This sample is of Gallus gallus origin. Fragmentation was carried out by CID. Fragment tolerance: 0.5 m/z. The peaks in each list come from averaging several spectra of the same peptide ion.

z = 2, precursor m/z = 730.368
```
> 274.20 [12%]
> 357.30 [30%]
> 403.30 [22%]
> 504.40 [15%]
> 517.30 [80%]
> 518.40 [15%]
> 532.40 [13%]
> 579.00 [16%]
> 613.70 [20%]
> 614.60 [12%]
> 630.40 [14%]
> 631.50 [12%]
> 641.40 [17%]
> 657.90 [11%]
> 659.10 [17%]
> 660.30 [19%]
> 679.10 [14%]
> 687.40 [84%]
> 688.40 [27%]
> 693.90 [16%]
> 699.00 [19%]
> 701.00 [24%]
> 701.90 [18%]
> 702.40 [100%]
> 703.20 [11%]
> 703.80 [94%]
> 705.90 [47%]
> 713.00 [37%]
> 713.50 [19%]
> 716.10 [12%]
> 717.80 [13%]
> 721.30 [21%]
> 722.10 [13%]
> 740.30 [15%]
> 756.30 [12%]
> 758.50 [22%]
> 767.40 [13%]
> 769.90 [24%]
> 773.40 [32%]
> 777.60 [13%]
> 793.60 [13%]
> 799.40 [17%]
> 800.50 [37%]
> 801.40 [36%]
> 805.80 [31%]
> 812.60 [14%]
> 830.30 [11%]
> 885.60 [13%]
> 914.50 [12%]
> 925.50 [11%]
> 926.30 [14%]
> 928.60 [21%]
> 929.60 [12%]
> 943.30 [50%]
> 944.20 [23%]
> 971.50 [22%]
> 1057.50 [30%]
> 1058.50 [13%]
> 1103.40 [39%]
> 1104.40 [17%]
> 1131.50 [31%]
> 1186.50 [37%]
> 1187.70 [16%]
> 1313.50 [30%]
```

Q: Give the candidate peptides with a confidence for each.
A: C(cam)LEEQLGLC(cam)PLK [secure, 99%]

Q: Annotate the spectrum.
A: y3 357.30 | y4 517.30 | y5 630.40 | y6 687.40 | y7 800.50 | y8 928.60 | y9 1057.50 | y10 1186.50 | b2 274.20 | b3 403.30 | b4 532.40 | b5 660.30 | b6 773.40 | b7 830.30 | b8 943.30 | b9 1103.40 | b11 1313.50 | b6-NH3 756.30 | b8-H2O 925.50 | parent-H2O++ 721.30 | y4 iso1 518.40 | y6 iso1 688.40 | y8 iso1 929.60 | b8 iso1 944.20 | y9 iso1 1058.50 | b9 iso1 1104.40 | y10 iso1 1187.70

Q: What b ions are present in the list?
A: b2, b3, b4, b5, b6, b7, b8, b9 and b11.

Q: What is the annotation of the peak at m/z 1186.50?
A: Peak m/z 1186.50 -> y10: the last 10 residues (EEQLGLCPLK), charge 1+.